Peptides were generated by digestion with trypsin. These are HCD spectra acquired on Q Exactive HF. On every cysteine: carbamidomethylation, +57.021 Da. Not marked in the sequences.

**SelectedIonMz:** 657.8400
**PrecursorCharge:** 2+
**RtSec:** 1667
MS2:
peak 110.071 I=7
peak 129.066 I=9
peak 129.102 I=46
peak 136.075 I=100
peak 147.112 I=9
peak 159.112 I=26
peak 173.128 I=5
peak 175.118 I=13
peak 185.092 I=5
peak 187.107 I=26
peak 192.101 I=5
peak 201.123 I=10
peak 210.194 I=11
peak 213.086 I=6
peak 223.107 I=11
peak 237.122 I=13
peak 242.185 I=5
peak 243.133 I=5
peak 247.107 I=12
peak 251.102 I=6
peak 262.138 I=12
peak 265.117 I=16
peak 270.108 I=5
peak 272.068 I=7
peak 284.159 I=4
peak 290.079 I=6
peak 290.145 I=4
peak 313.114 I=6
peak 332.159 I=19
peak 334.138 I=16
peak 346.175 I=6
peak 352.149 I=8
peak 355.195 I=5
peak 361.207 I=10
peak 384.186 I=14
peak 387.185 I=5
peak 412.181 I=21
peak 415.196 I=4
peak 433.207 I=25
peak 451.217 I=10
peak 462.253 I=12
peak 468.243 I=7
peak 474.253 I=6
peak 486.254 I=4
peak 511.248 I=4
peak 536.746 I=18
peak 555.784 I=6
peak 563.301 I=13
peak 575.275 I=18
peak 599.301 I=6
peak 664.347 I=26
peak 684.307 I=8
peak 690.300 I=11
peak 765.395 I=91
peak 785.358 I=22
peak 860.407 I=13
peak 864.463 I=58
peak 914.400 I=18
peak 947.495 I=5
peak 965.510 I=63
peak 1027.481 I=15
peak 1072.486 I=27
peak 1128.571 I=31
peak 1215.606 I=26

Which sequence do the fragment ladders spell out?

From precursor m/z 657.8400 and charge 2+, the neutral mass comes to 1313.665 Da.

Beginning at water plus a proton (19.018), read the y ions from the C-terminus:
y1 147.112: +128.094 = K
y2 262.138: +115.026 = D
y3 361.207: +99.069 = V
y4 462.253: +101.046 = T
y5 563.301: +101.048 = T
y6 664.347: +101.046 = T
y7 765.395: +101.048 = T
y8 864.463: +99.068 = V
y9 965.510: +101.047 = T
y10 1128.571: +163.061 = Y
y11 1215.606: +87.035 = S
Whole peptide (MH+) minus the last y ion: 99.07 = V

The b-ion series, read from the N-terminus, with a start of 1.007 (one proton):
b2 187.107: +186.100 = a mass that would fit S + V
b4 451.217: +264.110 = a mass that would fit T + Y

The matched peptide is VSYTVTTTTVDK, calculated mass 1313.671 Da.

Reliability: 99%
Fragment ions: y1-H2O 129.10, imm. Y 136.08, y1 147.11, a2 159.11, TV-CO internal 173.13, b2 187.11, TV internal 201.12, SY-CO internal 223.11, YT-CO internal 237.12, YT-H2O internal 247.11, SY internal 251.10, y2 262.14, YT internal 265.12, b3-H2O 332.16, SYT-H2O internal 334.14, SYT internal 352.15, y3 361.21, b4-H2O 433.21, b4 451.22, y4 462.25, y9-H2O^2+ 474.25, y10-H2O^2+ 555.78, y5 563.30, y11-H2O^2+ 599.30, y6 664.35, y7 765.40, y8 864.46, y9-H2O 947.50, y9 965.51, y10 1128.57, y11 1215.61